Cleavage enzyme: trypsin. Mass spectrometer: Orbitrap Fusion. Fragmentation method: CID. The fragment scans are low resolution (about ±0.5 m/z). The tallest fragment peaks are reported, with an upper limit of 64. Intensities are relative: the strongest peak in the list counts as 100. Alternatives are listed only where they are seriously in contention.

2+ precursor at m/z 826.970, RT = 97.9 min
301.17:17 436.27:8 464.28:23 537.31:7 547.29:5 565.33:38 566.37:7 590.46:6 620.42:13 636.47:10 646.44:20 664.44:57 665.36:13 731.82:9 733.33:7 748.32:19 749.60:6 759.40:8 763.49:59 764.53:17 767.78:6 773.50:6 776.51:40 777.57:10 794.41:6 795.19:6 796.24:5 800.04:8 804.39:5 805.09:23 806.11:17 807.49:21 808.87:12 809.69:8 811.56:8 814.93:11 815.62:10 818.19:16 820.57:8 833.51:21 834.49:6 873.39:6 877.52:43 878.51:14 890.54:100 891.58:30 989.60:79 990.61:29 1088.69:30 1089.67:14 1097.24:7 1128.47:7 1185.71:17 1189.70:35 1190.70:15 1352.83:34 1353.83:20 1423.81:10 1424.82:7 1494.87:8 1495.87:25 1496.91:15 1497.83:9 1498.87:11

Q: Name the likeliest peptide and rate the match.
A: (+229.16)-AYTVVGGPPGGPPVR (confidence 0.99)

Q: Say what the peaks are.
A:
m/z 301.17: b1
m/z 436.27: a2
m/z 464.28: b2
m/z 537.31: a3
m/z 547.29: b3-H2O
m/z 565.33: b3
m/z 566.37: b3 13C
m/z 636.47: a4
m/z 646.44: b4-H2O
m/z 664.44: b4
m/z 665.36: b4 13C
m/z 759.40: y8-NH3
m/z 763.49: b5
m/z 764.53: b5 13C
m/z 776.51: y8
m/z 777.57: y8 13C
m/z 818.19: precursor-H2O 2+
m/z 820.57: b6
m/z 833.51: y9
m/z 834.49: y9 13C
m/z 877.52: b7
m/z 878.51: b7 13C
m/z 890.54: y10
m/z 891.58: y10 13C
m/z 989.60: y11
m/z 990.61: y11 13C
m/z 1088.69: y12
m/z 1089.67: y12 13C
m/z 1185.71: b11
m/z 1189.70: y13
m/z 1190.70: y13 13C
m/z 1352.83: y14
m/z 1353.83: y14 13C